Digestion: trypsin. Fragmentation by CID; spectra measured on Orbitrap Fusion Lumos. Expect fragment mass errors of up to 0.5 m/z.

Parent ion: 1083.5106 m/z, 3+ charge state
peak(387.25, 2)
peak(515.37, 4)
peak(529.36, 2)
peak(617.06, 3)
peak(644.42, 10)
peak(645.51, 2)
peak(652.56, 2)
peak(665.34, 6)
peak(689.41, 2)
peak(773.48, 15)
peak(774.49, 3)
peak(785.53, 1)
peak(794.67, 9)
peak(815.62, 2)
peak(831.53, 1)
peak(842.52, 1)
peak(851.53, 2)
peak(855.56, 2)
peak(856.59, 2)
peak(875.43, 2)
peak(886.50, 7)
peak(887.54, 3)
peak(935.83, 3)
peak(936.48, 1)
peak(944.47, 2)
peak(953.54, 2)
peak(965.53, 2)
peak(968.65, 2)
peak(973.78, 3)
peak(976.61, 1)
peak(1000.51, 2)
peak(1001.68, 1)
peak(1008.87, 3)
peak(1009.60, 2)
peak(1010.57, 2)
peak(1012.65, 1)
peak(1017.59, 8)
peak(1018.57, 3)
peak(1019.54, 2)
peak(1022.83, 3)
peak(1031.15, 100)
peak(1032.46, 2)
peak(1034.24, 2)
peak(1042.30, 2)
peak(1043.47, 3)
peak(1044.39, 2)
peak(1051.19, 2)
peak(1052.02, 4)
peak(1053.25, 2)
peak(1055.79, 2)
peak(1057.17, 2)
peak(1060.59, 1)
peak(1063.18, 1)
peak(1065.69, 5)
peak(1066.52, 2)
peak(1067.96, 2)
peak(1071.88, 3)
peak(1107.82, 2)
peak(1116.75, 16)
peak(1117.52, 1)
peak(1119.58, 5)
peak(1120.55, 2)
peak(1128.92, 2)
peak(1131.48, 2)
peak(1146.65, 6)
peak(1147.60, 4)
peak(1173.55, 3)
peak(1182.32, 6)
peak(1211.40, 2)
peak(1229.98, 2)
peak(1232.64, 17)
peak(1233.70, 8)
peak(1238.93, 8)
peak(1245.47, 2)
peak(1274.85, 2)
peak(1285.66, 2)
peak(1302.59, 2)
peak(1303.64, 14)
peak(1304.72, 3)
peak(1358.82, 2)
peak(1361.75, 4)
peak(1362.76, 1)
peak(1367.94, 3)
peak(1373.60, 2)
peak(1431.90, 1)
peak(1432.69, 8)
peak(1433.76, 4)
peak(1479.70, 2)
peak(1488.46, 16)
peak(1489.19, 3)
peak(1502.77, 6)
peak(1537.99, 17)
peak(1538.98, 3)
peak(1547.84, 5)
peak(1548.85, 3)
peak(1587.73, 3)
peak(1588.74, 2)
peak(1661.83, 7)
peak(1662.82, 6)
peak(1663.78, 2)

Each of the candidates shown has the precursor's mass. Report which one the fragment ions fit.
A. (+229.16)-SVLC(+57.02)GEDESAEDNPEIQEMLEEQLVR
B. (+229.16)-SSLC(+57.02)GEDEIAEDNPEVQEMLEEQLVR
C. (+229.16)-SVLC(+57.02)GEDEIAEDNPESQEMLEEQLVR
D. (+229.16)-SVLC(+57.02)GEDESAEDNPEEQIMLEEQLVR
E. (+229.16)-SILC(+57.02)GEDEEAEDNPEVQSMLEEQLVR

(+229.16)-SVLC(+57.02)GEDEIAEDNPESQEMLEEQLVR, candidate C.

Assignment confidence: 99%
Peak assignments: y4 515.37, y5 644.42, y6 773.48, y7 886.50, y8 1017.59, y9 1146.65, y11 1361.75, y13 1587.73, y13(2+) 794.67, y14(2+) 851.53, y18(2+) 1065.69, b3 529.36, b4 689.41, b8 1119.58, b9 1232.64, b10 1303.64, b11 1432.69, b12 1547.84, b13 1661.83, b17(2+) 1052.02, b18(2+) 1116.75, b24(2+) 1488.46, b25(2+) 1537.99, y5 M+1 645.51, y6 M+1 774.49, y7 M+1 887.54, y8 M+1 1018.57, b8 M+1 1120.55, y9 M+1 1147.60, b9 M+1 1233.70, b10 M+1 1304.72, y11 M+1 1362.76, b11 M+1 1433.76, b12 M+1 1548.85, y13 M+1 1588.74, b13 M+1 1662.82